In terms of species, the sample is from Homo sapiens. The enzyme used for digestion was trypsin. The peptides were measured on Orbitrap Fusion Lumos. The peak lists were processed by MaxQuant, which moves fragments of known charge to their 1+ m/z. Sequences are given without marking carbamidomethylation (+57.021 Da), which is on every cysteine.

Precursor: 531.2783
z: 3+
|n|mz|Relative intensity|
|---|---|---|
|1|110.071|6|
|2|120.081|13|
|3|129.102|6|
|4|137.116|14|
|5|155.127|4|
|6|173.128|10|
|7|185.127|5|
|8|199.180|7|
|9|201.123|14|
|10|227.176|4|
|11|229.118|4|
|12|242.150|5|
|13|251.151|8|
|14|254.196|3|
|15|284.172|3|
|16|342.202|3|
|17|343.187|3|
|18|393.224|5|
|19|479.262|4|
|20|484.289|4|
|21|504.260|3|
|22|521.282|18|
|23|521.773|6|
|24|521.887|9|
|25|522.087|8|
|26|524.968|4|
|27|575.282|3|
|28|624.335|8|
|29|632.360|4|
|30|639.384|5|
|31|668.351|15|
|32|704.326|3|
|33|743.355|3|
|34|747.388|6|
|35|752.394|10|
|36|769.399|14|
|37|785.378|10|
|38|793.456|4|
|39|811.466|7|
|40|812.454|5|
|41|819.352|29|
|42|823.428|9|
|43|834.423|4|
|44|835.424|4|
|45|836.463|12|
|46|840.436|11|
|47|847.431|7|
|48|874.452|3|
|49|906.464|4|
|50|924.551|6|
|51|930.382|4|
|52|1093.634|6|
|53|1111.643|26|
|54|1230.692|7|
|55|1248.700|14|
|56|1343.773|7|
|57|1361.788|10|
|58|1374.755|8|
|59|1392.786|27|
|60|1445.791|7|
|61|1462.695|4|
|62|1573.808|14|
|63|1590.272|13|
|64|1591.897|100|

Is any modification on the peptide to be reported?
Yes, it bears a heavy SILAC label on R2 and a heavy SILAC label on R14.

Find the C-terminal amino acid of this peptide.
R = arginine.

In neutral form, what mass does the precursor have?
With 1.00728 as the proton mass, (m/z − 1.00728) × 3 = 1590.813 Da.

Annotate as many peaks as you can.
185.13 y1 +R[Label:13C(6)15N(4)], 393.22 y3 +AH, 521.28 y4 +Q, 668.35 y5 +F, 769.40 y6 +T, 840.44 y7 +A, 624.34 b6, 752.39 b7 +Q, 823.43 b8 +A, 504.26 y4-NH3, 906.46 b9-H2O, 110.07 imm. H, 120.08 imm. F

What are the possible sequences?
GR[Label:13C(6)15N(4)]LESAQATFQAHR[Label:13C(6)15N(4)] (0.99)

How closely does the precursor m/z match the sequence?
The error is +0.1 ppm, given a calculated m/z of 531.2783.

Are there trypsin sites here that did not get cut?
The peptide contains none.

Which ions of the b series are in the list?
b6, b7 and b8.